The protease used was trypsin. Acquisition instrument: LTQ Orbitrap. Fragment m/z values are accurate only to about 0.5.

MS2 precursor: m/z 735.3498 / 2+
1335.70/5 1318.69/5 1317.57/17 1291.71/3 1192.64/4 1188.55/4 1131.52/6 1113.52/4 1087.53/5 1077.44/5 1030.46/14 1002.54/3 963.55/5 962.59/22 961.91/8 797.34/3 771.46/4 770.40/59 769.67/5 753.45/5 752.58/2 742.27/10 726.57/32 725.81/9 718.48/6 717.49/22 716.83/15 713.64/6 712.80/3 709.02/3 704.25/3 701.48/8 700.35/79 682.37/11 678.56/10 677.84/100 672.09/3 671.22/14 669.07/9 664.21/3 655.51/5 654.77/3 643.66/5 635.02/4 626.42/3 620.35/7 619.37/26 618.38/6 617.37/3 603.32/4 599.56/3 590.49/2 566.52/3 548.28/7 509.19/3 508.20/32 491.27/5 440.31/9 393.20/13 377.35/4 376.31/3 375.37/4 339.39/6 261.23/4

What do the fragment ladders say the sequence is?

The precursor appears at m/z 735.3498 with charge 2+; its neutral mass is 1468.685 Da.

y series (read from the C-terminus; start 19.018, water plus a proton):
y ion 440.31: +421.29 = an open gap
y ion 603.32: +163.01 = Y
y ion 700.35: +97.03 = P
y ion 962.59: +262.24 = maybe D + F, or D + M(+15.99), or M + M, or V + Y; order not shown
y ion 1077.44: +114.85 = D
y ion 1192.64: +115.20 = D
Whole peptide (MH+) minus the last y ion: 277.05 = maybe N + Y; order not shown

b series, N-terminal residue first, counted from a proton (1.007):
b ion 393.20: +392.19 = an open gap
b ion 508.20: +115.00 = D
b ion 671.22: +163.02 = Y
b ion 770.40: +99.18 = V
b ion 1030.46: +260.06 = maybe E + M, or F + L/I, or L/I + M(+15.99), or P + Y; order not shown
b ion 1131.52: +101.06 = T
b ion 1188.55: +57.03 = G
b ion 1317.57: +129.02 = E
Difference between MH+ less water and the last b ion: 134.11 = an open gap

So far the sequence reads [gap 277.05]DDYVPYTGE[gap 134.11], with masses in place of the unread parts.

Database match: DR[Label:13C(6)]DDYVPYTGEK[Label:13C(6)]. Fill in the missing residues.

- DR[Label:13C(6)]: calculated 277.148, observed 277.05
- K[Label:13C(6)]: calculated 134.115, observed 134.11
Calculated mass 1468.687 Da; observed 1468.685 Da.

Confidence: confident
Peak annotations:
- 261.23: b2-NH3
- 393.20: b3
- 440.31: y4
- 491.27: b4-NH3
- 508.20: b4
- 509.19: b4+i
- 603.32: y5
- 669.07: y11-H2O²⁺
- 671.22: b5
- 672.09: b5+i
- 677.84: y11²⁺
- 682.37: y6-H2O
- 700.35: y6
- 701.48: y6+i
- 726.57: prec-H2O²⁺
- 742.27: a6
- 770.40: b6
- 771.46: b6+i
- 962.59: y8
- 963.55: y8+i
- 1030.46: b8
- 1077.44: y9
- 1113.52: b9-H2O
- 1131.52: b9
- 1188.55: b10
- 1192.64: y10
- 1317.57: b11
- 1318.69: b11+i